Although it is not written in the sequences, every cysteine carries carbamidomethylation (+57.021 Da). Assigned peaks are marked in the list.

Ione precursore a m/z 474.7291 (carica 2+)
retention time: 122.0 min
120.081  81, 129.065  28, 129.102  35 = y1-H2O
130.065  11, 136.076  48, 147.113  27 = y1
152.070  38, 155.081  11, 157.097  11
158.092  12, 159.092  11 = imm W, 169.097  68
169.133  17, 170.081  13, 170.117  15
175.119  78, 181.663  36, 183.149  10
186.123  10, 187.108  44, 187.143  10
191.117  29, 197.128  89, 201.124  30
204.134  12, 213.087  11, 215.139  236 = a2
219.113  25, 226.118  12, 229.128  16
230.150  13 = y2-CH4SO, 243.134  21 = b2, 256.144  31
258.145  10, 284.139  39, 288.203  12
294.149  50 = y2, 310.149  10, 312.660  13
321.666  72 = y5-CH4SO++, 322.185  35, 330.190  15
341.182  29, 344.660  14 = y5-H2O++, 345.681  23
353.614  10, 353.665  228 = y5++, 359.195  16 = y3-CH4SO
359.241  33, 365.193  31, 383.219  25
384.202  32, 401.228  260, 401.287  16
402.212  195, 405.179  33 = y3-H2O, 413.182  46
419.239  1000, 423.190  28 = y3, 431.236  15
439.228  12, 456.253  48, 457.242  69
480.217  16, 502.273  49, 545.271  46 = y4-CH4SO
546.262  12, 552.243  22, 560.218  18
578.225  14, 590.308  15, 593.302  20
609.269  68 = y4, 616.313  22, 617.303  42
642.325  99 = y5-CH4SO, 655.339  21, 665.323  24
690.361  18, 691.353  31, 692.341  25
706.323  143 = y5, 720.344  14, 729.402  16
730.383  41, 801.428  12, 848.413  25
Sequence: EIPWEM[Oxidation]K 0.99
PTMs: oxidation on M6; Calculated mass: 947.4423 Da; Precursor error: +1.5 ppm; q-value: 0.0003; Protein match: Acetoacetate decarboxylase (Rv3519, O53564); Position in protein: 178-184; Stretches of unproven order: E1-I2

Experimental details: Species sampled: Mycobacterium tuberculosis H37Rv. Protease for the digest: trypsin. Spectra from Orbitrap Eclipse.